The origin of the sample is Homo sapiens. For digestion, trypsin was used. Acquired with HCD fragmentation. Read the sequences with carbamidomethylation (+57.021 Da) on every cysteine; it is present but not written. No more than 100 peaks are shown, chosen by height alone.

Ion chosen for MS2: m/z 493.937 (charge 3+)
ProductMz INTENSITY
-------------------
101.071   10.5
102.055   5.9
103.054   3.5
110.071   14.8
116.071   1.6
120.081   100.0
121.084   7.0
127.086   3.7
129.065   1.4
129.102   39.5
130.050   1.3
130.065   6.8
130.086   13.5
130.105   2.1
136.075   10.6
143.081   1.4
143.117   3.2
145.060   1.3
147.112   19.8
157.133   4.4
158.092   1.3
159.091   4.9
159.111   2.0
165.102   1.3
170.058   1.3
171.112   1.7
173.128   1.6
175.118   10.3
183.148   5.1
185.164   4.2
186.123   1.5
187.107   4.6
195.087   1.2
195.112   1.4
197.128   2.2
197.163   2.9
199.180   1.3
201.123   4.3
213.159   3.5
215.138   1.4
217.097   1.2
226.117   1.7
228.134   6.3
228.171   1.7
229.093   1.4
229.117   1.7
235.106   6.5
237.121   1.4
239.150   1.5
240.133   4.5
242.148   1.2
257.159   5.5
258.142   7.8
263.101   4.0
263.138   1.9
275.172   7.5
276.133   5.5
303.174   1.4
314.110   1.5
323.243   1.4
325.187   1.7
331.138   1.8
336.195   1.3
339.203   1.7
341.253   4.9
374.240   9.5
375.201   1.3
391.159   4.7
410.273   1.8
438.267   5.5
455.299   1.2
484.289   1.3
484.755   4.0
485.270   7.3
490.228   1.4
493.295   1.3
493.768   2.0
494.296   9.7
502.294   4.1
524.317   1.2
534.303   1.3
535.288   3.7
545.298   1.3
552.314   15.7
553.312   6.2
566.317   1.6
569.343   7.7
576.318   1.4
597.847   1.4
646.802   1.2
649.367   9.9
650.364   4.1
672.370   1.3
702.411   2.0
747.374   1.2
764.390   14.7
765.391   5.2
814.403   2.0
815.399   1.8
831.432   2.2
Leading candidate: KVLNNFDFQVQK
Confidence: 99%
PTMs: none
Elemental formula: C68H106N18O19
Intensity explained: 68%
Source protein: Cilia- and flagella-associated protein 57 (CFAP57, Q96MR6)
Explained peaks:
imm. F 120.081
y1-H2O 129.102
y1 147.112
b5-NH3 552.314
y6 764.390
y1-NH3 130.086
imm. Q 101.071
y5 649.367
y3 374.240
y2-NH3 258.142
b5 569.343
y2 275.172
y4-NH3 485.270
imm. F isotope 121.084
int FD-CO 235.106
int LN 228.134
b5-NH3 isotope 553.312
b4-NH3 438.267
y2-H2O 257.159
int FQ 276.133
y6 isotope 765.391
b3 341.253
int DFQ 391.159
int VL-CO 185.164
y4 502.294
y5 isotope 650.364
int FD 263.101
int VL 213.159
b7 831.432
b7-NH3 814.403
b7-NH3 isotope 815.399
b2 228.171
y5++ 325.187
int DFQV 490.228
b3-H2O 323.243
int NN 229.093
int FQV 375.201
y4-H2O 484.289
y6-NH3 747.374
b4 455.299